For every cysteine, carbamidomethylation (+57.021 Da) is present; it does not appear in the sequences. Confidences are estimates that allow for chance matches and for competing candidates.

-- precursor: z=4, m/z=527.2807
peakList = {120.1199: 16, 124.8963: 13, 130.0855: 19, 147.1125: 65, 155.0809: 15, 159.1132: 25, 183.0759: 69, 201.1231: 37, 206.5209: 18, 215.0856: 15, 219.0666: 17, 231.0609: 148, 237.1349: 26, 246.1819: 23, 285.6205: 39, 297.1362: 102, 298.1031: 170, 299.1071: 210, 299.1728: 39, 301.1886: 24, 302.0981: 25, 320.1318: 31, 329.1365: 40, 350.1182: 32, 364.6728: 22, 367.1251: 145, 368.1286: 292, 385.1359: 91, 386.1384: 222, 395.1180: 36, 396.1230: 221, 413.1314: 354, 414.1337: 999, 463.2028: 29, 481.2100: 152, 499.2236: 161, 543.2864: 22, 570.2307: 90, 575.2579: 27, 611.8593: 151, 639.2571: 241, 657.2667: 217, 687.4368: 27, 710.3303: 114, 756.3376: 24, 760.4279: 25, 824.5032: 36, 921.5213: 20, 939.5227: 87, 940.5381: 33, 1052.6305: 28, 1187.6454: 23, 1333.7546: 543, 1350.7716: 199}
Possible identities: {"VHGEM[Oxidation]SVQGLIDHLNTLVK": "confident"}
Molecular formula: C91H152N26O29S | Intensity explained: 35% | Protein's organism: Trichoplusia ni | Measured neutral mass: 2105.094 Da | Order not fixed by the main ion series: V1-H2, G3-M5, G9-I11, L14-L17
Peaks accounted for:
1333.7546 y12-NH3+
639.2571 b6-H2O+
657.2667 b6+
1350.7716 y12+
611.8593 y11++
710.3303 b13++
570.2307 b5+
939.5227 y8+
147.1125 y1+
329.1365 b6++
299.1728 internal QGL
285.6205 b5++
824.5032 y7+
320.1318 b6-H2O++
687.4368 y6+
237.1349 b2+
760.4279 y14-NH3++
756.3376 b7+
246.1819 y2+
921.5213 y8-H2O+
130.0855 y1-NH3+

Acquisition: The study covers Spodoptera frugiperda and Trichoplusia ni. Recorded for this sample: strain: High Five; material: cells; extract: tryptic peptides, high pH reversed-phase prefractionated; method: MaxQuant Andromeda peak list, HCD FTMS. The digest was prepared with trypsin. These are deconvoluted peaks, so an ion of higher charge, the precursor included, can appear at its 1+ m/z.